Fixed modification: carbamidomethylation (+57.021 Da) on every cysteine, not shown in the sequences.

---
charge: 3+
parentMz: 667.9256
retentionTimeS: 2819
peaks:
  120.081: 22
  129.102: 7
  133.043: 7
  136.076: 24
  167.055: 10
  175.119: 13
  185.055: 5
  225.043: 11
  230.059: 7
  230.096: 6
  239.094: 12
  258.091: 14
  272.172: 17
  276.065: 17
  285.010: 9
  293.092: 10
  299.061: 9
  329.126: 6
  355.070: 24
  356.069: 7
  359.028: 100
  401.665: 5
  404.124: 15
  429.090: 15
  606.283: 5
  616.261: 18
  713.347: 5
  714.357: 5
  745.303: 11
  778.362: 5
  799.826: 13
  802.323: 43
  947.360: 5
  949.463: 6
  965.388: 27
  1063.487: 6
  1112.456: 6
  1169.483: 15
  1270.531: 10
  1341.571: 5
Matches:
  CDQPCATGFYGEGCSHR, probability 99%
PTMs: only the fixed ones
Formula: C80H116N26O29S3
Precursor error: -0.7 ppm
Share of listed intensity explained: 50%
Protein's organism: Homo sapiens
Residues the ladder does not order: C1-D2, P4-C5, G13-H16
Fragment assignments: {"175.119": "y1", "616.261": "y5", "745.303": "y6", "802.323": "y7", "401.665": "y7 2+", "965.388": "y8", "1112.456": "y9", "1169.483": "y10", "1270.531": "y11", "1341.571": "y12", "799.826": "y14 2+", "276.065": "b2", "404.124": "b3", "133.043": "a1", "230.096": "internal PC-CO", "258.091": "internal PC", "329.126": "internal PCA", "120.081": "imm(F)", "136.076": "imm(Y)"}

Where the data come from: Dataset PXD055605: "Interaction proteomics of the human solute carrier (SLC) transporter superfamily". Biological source: Homo sapiens. Protease: trypsin. Instrument: Q Exactive, HCD.